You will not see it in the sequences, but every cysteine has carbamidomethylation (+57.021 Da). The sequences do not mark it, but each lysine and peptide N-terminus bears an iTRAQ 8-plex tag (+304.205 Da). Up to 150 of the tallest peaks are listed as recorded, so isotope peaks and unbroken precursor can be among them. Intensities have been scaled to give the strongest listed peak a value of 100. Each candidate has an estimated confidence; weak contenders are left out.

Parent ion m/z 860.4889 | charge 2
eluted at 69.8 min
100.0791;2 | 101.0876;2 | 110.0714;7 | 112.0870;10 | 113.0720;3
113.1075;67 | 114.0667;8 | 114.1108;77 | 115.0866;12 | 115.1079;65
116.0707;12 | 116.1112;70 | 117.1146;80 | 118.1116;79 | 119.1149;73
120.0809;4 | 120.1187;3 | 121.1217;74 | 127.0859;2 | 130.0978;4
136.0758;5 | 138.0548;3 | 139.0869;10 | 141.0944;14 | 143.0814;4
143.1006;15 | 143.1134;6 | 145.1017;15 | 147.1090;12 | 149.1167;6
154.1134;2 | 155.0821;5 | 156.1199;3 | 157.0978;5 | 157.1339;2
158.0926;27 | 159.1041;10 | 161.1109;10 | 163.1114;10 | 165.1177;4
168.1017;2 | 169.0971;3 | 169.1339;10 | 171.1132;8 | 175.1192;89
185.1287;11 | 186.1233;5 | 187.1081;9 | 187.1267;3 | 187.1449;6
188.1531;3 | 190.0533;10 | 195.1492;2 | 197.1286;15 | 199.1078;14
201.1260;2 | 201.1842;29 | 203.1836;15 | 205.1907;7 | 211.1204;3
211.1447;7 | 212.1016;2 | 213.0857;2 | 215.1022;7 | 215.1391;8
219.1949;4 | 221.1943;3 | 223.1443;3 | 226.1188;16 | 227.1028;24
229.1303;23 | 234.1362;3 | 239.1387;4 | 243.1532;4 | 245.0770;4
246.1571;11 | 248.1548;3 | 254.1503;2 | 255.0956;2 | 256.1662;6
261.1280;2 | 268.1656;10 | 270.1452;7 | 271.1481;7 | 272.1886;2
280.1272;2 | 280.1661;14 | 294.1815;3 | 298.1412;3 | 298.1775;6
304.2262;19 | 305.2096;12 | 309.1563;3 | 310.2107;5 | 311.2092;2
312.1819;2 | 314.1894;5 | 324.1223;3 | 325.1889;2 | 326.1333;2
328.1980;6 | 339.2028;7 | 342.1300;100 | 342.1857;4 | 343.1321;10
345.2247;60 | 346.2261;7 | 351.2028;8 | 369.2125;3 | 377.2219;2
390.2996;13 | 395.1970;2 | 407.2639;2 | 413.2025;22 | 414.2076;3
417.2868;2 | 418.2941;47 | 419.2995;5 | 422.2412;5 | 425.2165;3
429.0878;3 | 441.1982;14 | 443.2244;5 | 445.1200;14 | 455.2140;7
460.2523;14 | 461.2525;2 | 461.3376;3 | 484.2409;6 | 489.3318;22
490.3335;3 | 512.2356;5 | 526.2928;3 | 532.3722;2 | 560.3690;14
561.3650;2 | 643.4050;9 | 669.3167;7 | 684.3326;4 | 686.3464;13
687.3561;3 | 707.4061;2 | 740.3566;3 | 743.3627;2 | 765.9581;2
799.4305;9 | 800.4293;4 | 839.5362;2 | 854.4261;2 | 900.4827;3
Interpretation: LAAM[+15.9949]LTLPEDVAR
ID confidence: high
PTMs: oxidation on M4
Calculated monoisotopic mass: 1718.9544 Da
Mass error: +5.2 ppm
Share of listed intensity explained: 64%
Bonds covered: 11 of 12
Source protein: [Pyruvate dehydrogenase [acetyl-transferring]]-phosphatase 2, mitochondrial (Pdp2, O88484)
Observed mass: 1718.963 Da
Order not shown by the fragments: P8-E9
Peak identities: 112.0870 [immonium R-17]; 113.1075 [tag reporter]; 114.1108 [tag reporter]; 115.1079 [tag reporter]; 116.1112 [tag reporter]; 117.1146 [tag reporter]; 118.1116 [tag reporter]; 119.1149 [tag reporter]; 120.1187 [tag reporter]; 121.1217 [tag reporter]; 158.0926 [y1-17]; 175.1192 [y1]; 229.1303 [y2-17]; 246.1571 [y2]; 305.2096 [tag ion]; 324.1223 [int. PED-18]; 328.1980 [y3-17]; 342.1300 [int. PED]; 343.1321 [int. PED iso1]; 345.2247 [y3]; 346.2261 [y3 iso1]; 390.2996 [a1]; 418.2941 [b1]; 419.2995 [b1 iso1]; 441.1982 [int. PEDV]; 443.2244 [y4-17]; 455.2140 [int. LPED]; 460.2523 [y4]; 461.2525 [y4 iso1]; 461.3376 [a2]; 489.3318 [b2]; 490.3335 [b2 iso1]; 512.2356 [int. PEDVA]; 532.3722 [a3]; 560.3690 [b3]; 561.3650 [b3 iso1]; 643.4050 [b4-64]; 669.3167 [y6-17]; 686.3464 [y6]; 687.3561 [y6 iso1]; 707.4061 [b4]; 799.4305 [y7]; 800.4293 [y7 iso1]; 900.4827 [y8]

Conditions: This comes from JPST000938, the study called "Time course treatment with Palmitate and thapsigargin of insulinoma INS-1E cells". Taxonomy: Rattus rattus. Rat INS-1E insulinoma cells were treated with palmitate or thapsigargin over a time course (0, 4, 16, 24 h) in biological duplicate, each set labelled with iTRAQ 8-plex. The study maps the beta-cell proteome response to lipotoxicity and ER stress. Sample conditions: material: INS-1E insulinoma cells; strain: INS-1E. Enzymatic digestion was performed using trypsin. The fragmentation method was HCD, and the measurements were made on LTQ Orbitrap Velos.